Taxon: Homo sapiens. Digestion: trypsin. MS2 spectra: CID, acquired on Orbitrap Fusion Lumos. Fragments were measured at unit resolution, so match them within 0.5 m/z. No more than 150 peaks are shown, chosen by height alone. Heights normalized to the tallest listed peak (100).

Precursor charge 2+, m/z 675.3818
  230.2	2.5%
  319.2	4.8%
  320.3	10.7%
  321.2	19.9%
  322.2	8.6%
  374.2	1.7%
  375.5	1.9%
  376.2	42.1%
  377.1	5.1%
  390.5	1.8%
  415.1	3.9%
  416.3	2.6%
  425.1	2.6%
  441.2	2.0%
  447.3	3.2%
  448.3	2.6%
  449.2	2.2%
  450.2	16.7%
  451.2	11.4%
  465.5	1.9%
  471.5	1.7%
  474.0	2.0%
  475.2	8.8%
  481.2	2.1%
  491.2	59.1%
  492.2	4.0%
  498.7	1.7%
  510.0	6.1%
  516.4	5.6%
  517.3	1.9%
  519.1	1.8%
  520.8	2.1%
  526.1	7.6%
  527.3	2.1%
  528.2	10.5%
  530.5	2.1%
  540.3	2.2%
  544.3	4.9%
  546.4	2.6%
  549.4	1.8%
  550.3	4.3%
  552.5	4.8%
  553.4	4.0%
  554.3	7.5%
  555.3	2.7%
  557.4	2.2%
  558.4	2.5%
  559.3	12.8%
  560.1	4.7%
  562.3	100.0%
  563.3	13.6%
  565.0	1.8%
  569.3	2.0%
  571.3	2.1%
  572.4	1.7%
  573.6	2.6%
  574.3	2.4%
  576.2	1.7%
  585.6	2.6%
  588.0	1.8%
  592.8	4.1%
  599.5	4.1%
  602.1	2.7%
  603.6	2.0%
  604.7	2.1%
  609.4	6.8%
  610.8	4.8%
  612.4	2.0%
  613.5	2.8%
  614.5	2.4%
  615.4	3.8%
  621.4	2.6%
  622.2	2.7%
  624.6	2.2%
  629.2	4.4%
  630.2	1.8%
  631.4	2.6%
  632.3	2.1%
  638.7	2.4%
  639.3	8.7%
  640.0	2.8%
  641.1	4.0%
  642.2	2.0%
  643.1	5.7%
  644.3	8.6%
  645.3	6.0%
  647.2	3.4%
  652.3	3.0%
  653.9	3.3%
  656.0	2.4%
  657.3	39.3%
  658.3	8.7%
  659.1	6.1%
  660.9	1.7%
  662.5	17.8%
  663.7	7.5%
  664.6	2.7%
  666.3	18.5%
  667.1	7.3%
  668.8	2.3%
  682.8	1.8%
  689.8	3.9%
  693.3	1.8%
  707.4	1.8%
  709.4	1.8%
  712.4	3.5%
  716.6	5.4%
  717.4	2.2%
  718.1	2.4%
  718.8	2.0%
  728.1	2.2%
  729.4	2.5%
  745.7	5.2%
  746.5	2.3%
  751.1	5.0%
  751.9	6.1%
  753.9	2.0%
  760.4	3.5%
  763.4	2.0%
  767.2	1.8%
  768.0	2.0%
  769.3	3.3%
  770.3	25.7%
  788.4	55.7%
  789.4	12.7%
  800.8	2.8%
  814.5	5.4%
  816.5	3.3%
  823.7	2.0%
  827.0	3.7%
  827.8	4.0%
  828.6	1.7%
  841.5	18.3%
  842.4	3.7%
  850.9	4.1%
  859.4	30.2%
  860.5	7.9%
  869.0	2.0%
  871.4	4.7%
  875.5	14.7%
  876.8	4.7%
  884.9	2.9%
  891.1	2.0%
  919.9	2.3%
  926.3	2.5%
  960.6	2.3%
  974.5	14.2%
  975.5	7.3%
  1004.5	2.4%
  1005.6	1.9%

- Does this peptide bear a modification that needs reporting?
  Yes. On the peptide: a TMT 6/10/11-plex tag on K10.

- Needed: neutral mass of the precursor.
  The m/z less the proton mass (1.00728), all multiplied by 2, is 1348.749 Da.

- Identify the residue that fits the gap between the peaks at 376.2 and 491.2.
  Gap of 115.0 observed, consistent with residue mass 115.0 for aspartate (D).

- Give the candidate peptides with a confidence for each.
  1. TMLESLIADK(tmt)	0.98

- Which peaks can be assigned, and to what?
  376.2: y1
491.2: y2
562.3: y3
875.5: y6
1004.5: y7
559.3: y8++
475.2: b4
859.4: b8
974.5: b9
657.3: b6-H2O
770.3: b7-H2O
841.5: b8-H2O
788.4: y5 or b7
666.3: precursor-H2O++
377.1: y1 iso1
492.2: y2 iso1
563.3: y3 iso1
658.3: b6-H2O iso1
842.4: b8-H2O iso1
860.5: b8 iso1
975.5: b9 iso1
1005.6: y7 iso1

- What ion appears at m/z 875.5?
  At m/z 875.5: y6, corresponding to the last 6 residues (SLIADK), charge 1+.

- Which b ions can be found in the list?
  b4, b8 and b9.